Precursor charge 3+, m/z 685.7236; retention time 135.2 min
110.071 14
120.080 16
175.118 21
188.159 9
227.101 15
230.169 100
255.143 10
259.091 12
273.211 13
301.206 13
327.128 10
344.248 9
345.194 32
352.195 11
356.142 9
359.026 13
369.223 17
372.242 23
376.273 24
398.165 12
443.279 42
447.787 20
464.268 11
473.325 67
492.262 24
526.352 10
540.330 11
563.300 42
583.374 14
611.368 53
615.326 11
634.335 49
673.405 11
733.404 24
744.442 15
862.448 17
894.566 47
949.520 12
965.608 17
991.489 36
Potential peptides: {"(tmt)-DFAAVEEVAPAK(tmt)PPR": "very strong"}
Monoisotopic mass: 2054.1566 Da | Precursor error: -3.7 ppm | Explained intensity: 56% | Bond coverage: 11 of 14 | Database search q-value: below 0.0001
Annotation: {"y1": 175.118, "y3": 369.223, "y6": 894.566, "y6++": 447.787, "y7": 965.608, "b1": 345.194, "b2": 492.262, "b3": 563.300, "b4": 634.335, "b5": 733.404, "b6": 862.448, "b7": 991.489, "y2-NH3": 255.143, "y3-NH3": 352.195, "a2": 464.268, "internal EE": 259.091, "internal PAK(tmt)": 526.352, "Imm-F": 120.080, "intact tag": 230.169}

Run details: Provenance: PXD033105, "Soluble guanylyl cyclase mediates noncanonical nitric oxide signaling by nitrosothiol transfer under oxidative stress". Species in the dataset: Mus musculus and Rattus norvegicus. Proteins were cut into peptides with trypsin. The instrument was Q Exactive HF.